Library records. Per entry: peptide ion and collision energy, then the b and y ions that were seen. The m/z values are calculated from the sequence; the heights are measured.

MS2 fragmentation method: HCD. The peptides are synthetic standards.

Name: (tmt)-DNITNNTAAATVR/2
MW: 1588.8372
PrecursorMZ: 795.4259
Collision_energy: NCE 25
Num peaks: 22
175.1190 37 y1
274.1874 5 y2
345.1971 43 b1
375.2350 7 y3
446.2722 6 y4
459.2401 16 b2
517.3093 6 y5
572.3242 35 b3
588.3464 6 y6
673.3718 12 b4
689.3940 5 y7
787.4147 100 b5
803.4370 8 y8
901.4577 7 b6
917.4799 15 y9
1002.5054 7 b7
1018.5276 35 y10
1073.5425 11 b8
1131.6117 11 y11
1144.5796 13 b9
1215.6167 15 b10
1245.6545 36 y12

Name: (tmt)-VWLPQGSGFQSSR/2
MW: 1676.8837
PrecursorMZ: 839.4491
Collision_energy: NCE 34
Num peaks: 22
175.1190 11 y1
262.1510 4 y2
329.2386 100 b1
349.1830 4 y3
477.2416 2 y4
515.3179 93 b2
525.7518 6 y10 2+
582.2938 1 y11 2+
624.3100 2 y5
628.4020 76 b3
681.3315 4 y6
725.4548 1 b4
768.3635 3 y7
825.3849 10 y8
853.5134 5 b5
910.5348 2 b6
953.4435 3 y9
1050.4963 81 y10
1054.5883 3 b8
1163.5803 15 y11
1201.6567 2 b9
1349.6597 22 y12

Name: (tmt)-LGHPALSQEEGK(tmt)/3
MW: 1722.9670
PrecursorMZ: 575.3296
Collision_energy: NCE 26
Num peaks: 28
269.1710 6 b3 2+
281.6735 1 y3 2+
317.6974 10 b4 2+
343.2543 1 b1
346.1948 1 y4 2+
353.2159 100 b5 2+
376.2757 8 y1
400.2757 4 b2
409.7579 69 b6 2+
433.2972 56 y2
453.2740 29 b7 2+
510.2822 3 y7 2+
517.3032 29 b8 2+
537.3347 77 b3
562.3398 64 y3
581.8245 56 b9 2+
594.3271 45 y9 2+
646.3458 29 b10 2+
674.8566 3 b11 2+
691.3824 53 y4
705.4245 10 b5
818.5086 8 b6
819.4410 15 y5
905.5406 5 b7
906.4730 35 y6
1019.5571 14 y7
1033.5992 1 b8
1090.5941 2 y8

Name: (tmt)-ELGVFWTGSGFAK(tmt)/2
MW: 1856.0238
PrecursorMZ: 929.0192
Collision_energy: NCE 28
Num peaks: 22
359.2128 65 b1
376.2757 51 y1
447.3128 28 y2
472.2969 49 b2
529.3184 35 b3
594.3813 9 y3
628.3867 100 b4
651.4027 19 y4
738.4348 11 y5
749.9164 4 y12 2+
775.4551 67 b5
795.4562 56 y6
896.5039 69 y7
961.5345 38 b6
1062.5822 23 b7
1082.5833 41 y8
1119.6036 5 b8
1206.6356 7 b9
1229.6516 39 y9
1385.7415 14 y11
1410.7255 5 b11
1498.8256 9 y12

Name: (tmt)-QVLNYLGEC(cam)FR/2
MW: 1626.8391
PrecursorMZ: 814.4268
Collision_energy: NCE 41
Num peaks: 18
175.1190 42 y1
322.1874 10 y2
358.2288 100 b1
457.2972 44 b2
482.2180 21 y3
570.3813 28 b3
611.2606 3 y4
668.2820 12 y5
684.4242 54 b4
781.3661 10 y6
847.4875 26 b5
944.4294 10 y7
960.5716 6 b6
1017.5930 6 b7
1058.4724 11 y8
1146.6356 3 b8
1171.5564 16 y9
1270.6249 15 y10

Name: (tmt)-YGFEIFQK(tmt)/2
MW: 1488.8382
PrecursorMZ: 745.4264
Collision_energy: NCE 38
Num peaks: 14
376.2757 100 y1
393.2336 28 b1
450.2550 20 b2
504.3343 29 y2
597.3234 16 b3
651.4027 40 y3
726.3660 63 b4
764.4868 16 y4
839.4501 32 b5
893.5294 10 y5
986.5185 13 b6
1040.5978 3 y6
1097.6193 14 y7
1114.5770 11 b7

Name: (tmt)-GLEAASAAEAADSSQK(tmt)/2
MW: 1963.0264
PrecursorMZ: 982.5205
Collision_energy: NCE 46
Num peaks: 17
287.1917 86 b1
376.2757 29 y1
400.2757 50 b2
504.3343 8 y2
529.3184 100 b3
591.3663 6 y3
600.3555 54 b4
671.3926 30 b5
678.3984 13 y4
758.4246 25 b6
793.4253 3 y5
829.4617 12 b7
864.4624 2 y6
900.4988 7 b8
935.4995 2 y7
1029.5414 5 b9
1100.5785 2 b10

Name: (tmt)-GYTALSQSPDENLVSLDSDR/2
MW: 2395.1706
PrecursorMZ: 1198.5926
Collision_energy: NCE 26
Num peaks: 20
175.1190 58 y1
377.1779 100 y3
450.2550 17 b2
492.2049 13 y4
551.3027 18 b3
605.2889 8 y5
622.3398 28 b4
692.3210 39 y6
735.4238 53 b5
791.3893 9 y7
822.4559 25 b6
950.5145 36 b7
1018.5164 13 y9
1037.5465 42 b8
1147.5590 43 y10
1249.6262 30 b10
1359.6387 23 y12
1378.6688 9 b11
1446.6707 15 y13
1661.7614 9 y15

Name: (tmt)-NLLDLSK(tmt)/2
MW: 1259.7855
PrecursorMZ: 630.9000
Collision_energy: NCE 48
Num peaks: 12
344.2131 100 b1
376.2757 25 y1
457.2972 41 b2
463.3078 26 y2
570.3813 13 b3
576.3918 24 y3
685.4082 44 b4
691.4188 10 y4
798.4922 4 b5
804.5028 5 y5
885.5243 1 b6
917.5869 2 y6

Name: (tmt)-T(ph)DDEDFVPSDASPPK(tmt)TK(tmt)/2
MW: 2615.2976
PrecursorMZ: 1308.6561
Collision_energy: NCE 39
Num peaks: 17
376.2757 24 y1
411.1842 11 b1
477.3234 19 y2
526.2112 11 b2
641.2381 18 b3
743.4375 12 y10 2+
770.2807 7 b4
834.5813 12 y3
885.3076 22 b5
931.6341 34 y4
1028.6869 100 y5
1032.3761 12 b6
1115.7189 12 y6
1131.4445 9 b7
1186.7560 20 y7
1301.7830 3 y8
1485.8677 16 y10

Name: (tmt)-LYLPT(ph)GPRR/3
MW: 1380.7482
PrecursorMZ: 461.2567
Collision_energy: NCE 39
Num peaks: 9
175.1190 28 y1
214.6400 3 y3 2+
243.1508 15 y4 2+
343.2543 49 b1
428.2728 11 y3
485.2943 7 y4
506.3176 100 b2
604.3255 2 b8 2+
619.4017 40 b3